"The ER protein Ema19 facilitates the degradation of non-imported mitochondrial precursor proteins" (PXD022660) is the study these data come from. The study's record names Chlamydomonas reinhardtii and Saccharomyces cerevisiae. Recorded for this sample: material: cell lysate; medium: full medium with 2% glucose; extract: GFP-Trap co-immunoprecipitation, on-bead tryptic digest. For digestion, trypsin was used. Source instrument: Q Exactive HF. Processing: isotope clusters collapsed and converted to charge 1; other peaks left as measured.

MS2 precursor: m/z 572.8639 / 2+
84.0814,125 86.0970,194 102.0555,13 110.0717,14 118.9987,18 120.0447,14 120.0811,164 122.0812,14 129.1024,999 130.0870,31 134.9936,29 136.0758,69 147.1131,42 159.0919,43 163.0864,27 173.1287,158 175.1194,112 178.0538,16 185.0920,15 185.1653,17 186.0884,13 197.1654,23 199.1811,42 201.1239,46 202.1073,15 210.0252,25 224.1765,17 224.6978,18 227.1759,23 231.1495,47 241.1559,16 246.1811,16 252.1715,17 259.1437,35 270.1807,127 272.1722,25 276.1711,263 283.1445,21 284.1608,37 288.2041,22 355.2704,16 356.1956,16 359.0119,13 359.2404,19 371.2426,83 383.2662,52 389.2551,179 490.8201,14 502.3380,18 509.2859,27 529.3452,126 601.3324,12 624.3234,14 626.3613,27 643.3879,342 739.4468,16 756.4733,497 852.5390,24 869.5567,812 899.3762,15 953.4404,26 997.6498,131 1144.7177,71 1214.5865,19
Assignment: FKLLNGLAIR, probability 99%
Theoretical neutral mass: 1143.7128 Da | Mass error: +0.4 ppm | Intensity explained: 61% | Backbone bonds with an ion: 8 of 9 | Protein match: Small ribosomal subunit protein uS3 (RPS3, P05750) | Species: Saccharomyces cerevisiae | Precursor neutral mass: 1143.713 Da
Identified fragments: 84.0814 -> imm. K-NH3, 86.0970 -> imm. L/I, 120.0811 -> imm. F, 175.1194 -> y(1), 199.1811 -> LL-CO internal, 227.1759 -> LL internal, 259.1437 -> b(2)-NH3, 276.1711 -> b(2), 288.2041 -> y(2), 355.2704 -> KLL internal, 356.1956 -> NGLA internal, 359.2404 -> y(3), 371.2426 -> b(3)-H2O, 389.2551 -> b(3), 490.8201 -> y(9)-NH3 2+, 502.3380 -> b(4), 529.3452 -> y(5), 626.3613 -> y(6)-NH3, 643.3879 -> y(6), 739.4468 -> y(7)-NH3, 756.4733 -> y(7), 852.5390 -> y(8)-NH3, 869.5567 -> y(8), 997.6498 -> y(9), 1144.7177 -> parent